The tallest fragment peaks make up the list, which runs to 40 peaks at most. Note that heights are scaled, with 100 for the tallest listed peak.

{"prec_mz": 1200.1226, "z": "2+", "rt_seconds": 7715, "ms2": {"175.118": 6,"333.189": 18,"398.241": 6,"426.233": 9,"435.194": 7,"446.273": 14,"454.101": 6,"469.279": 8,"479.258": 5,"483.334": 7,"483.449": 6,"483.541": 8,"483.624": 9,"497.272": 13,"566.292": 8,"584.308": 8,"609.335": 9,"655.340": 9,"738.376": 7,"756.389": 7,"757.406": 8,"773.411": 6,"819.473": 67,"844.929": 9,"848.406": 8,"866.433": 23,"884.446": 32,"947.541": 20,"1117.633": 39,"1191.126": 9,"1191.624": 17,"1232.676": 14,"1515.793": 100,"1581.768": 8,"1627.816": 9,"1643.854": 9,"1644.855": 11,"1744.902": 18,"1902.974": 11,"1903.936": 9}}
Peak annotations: 175.118 = y(1); 333.189 = y(3); 446.273 = y(4); 609.335 = y(5); 819.473 = y(7); 947.541 = y(8); 1117.633 = y(10); 1232.676 = y(11); 1515.793 = y(13); 1643.854 = y(14); 1744.902 = y(15); 1902.974 = y(17); 497.272 = b(6); 584.308 = b(7); 655.340 = b(8); 756.389 = b(9); 884.446 = b(10); 479.258 = b(6)-H2O; 566.292 = b(7)-H2O; 738.376 = b(9)-H2O; 866.433 = b(10)-H2O; 469.279 = a(6); 1191.126 = parent-H2O^2+; 426.233 = internal PASGL; 1191.624 = parent-H2O^2+ isotope; 1644.855 = y(14) isotope
ID: APASGLSATQPWDGLQPLYISAR (confidence 99%)
Mods: none | Chemical formula: C108H167N29O33 | Monoisotopic mass: 2398.2281 Da | Bonds covered: 13 of 22 | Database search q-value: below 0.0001 | Species: [Clostridium] asparagiforme

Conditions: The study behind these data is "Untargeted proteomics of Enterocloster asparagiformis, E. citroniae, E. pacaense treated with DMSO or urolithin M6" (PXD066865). Experimental condition: material: cell lysate; treatment: vehicle (DMSO); time: 4 h. Proteins were digested with trypsin. The experiment used Orbitrap Fusion as its mass spectrometer.